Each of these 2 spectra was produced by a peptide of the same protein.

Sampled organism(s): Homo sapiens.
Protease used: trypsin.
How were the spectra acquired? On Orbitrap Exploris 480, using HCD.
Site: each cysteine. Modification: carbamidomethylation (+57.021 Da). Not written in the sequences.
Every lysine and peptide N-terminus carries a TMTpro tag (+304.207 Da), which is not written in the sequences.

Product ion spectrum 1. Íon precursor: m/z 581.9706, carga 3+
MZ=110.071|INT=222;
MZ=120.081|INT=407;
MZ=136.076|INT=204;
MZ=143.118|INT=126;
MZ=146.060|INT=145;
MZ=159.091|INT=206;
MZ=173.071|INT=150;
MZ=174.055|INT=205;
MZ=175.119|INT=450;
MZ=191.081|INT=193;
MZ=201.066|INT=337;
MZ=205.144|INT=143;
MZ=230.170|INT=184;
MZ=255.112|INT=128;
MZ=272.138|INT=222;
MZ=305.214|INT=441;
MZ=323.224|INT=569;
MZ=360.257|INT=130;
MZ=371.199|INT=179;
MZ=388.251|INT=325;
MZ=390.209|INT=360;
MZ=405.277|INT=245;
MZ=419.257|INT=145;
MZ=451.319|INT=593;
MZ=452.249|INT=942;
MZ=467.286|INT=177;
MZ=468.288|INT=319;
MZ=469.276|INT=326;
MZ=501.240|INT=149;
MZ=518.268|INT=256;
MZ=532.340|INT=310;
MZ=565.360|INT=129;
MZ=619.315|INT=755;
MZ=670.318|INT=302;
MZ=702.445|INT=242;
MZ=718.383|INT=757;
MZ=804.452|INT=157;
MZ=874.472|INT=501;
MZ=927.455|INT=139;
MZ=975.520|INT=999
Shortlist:
1) M(ox)W(diox)VTGVVTQGASR (prob. 0.90)
Peak labels:
MZ=110.071|INT=222 [unassigned];
MZ=120.081|INT=407 [unassigned];
MZ=136.076|INT=204 [unassigned];
MZ=143.118|INT=126 [unassigned];
MZ=146.060|INT=145 [unassigned];
MZ=159.091|INT=206 [immonium W];
MZ=173.071|INT=150 [unassigned];
MZ=174.055|INT=205 [unassigned];
MZ=175.119|INT=450 [y1];
MZ=191.081|INT=193 [unassigned];
MZ=201.066|INT=337 [unassigned];
MZ=205.144|INT=143 [unassigned];
MZ=230.170|INT=184 [unassigned];
MZ=255.112|INT=128 [unassigned];
MZ=272.138|INT=222 [unassigned];
MZ=305.214|INT=441 [intact tag];
MZ=323.224|INT=569 [unassigned];
MZ=360.257|INT=130 [unassigned];
MZ=371.199|INT=179 [unassigned];
MZ=388.251|INT=325 [unassigned];
MZ=390.209|INT=360 [y4];
MZ=405.277|INT=245 [unassigned];
MZ=419.257|INT=145 [unassigned];
MZ=451.319|INT=593 [unassigned];
MZ=452.249|INT=942 [b1];
MZ=467.286|INT=177 [unassigned];
MZ=468.288|INT=319 [unassigned];
MZ=469.276|INT=326 [unassigned];
MZ=501.240|INT=149 [y5-NH3];
MZ=518.268|INT=256 [y5];
MZ=532.340|INT=310 [unassigned];
MZ=565.360|INT=129 [unassigned];
MZ=619.315|INT=755 [y6];
MZ=670.318|INT=302 [b2];
MZ=702.445|INT=242 [unassigned];
MZ=718.383|INT=757 [y7];
MZ=804.452|INT=157 [unassigned];
MZ=874.472|INT=501 [y9];
MZ=927.455|INT=139 [b5];
MZ=975.520|INT=999 [y10]

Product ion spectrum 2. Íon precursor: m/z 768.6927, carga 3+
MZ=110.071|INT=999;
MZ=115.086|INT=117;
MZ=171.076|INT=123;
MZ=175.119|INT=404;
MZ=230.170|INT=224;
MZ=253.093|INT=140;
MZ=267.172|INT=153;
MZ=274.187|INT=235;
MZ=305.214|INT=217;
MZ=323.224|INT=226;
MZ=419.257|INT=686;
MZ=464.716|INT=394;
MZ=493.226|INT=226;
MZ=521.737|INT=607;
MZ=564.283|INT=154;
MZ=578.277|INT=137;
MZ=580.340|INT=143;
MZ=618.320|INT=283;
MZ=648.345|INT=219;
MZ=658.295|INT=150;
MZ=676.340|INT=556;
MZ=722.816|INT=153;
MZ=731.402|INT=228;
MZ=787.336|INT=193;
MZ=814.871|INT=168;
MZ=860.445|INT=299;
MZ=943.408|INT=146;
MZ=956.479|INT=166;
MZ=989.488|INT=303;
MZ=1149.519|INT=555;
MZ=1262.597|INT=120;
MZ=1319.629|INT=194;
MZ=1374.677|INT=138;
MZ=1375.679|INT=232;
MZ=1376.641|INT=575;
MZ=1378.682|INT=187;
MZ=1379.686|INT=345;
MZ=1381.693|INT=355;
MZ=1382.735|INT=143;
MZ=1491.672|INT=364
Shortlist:
1) NPCHN(deam)GGLCEEISQEVR (prob. 0.99)
Peak labels:
MZ=110.071|INT=999 [immonium H];
MZ=115.086|INT=117 [unassigned];
MZ=171.076|INT=123 [unassigned];
MZ=175.119|INT=404 [y1];
MZ=230.170|INT=224 [unassigned];
MZ=253.093|INT=140 [HN(deam) internal];
MZ=267.172|INT=153 [unassigned];
MZ=274.187|INT=235 [y2];
MZ=305.214|INT=217 [intact tag];
MZ=323.224|INT=226 [unassigned];
MZ=419.257|INT=686 [b1];
MZ=464.716|INT=394 [b5++];
MZ=493.226|INT=226 [b6++];
MZ=521.737|INT=607 [b7++];
MZ=564.283|INT=154 [unassigned];
MZ=578.277|INT=137 [b8++];
MZ=580.340|INT=143 [unassigned];
MZ=618.320|INT=283 [y5];
MZ=648.345|INT=219 [a3];
MZ=658.295|INT=150 [b9++];
MZ=676.340|INT=556 [b3];
MZ=722.816|INT=153 [b10++];
MZ=731.402|INT=228 [y6];
MZ=787.336|INT=193 [b11++];
MZ=814.871|INT=168 [y14++];
MZ=860.445|INT=299 [y7];
MZ=943.408|INT=146 [y16++];
MZ=956.479|INT=166 [unassigned];
MZ=989.488|INT=303 [y8];
MZ=1149.519|INT=555 [y9];
MZ=1262.597|INT=120 [y10];
MZ=1319.629|INT=194 [y11];
MZ=1374.677|INT=138 [unassigned];
MZ=1375.679|INT=232 [unassigned];
MZ=1376.641|INT=575 [y12];
MZ=1378.682|INT=187 [unassigned];
MZ=1379.686|INT=345 [unassigned];
MZ=1381.693|INT=355 [unassigned];
MZ=1382.735|INT=143 [unassigned];
MZ=1491.672|INT=364 [y13]

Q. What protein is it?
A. Lactadherin (MFGE8, Q08431).

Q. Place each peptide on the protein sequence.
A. NPCHNGGLCEEISQEVR (30-46), MWVTGVVTQGASR (136-148).

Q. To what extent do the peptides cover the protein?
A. Coverage 8% (30/387 residues).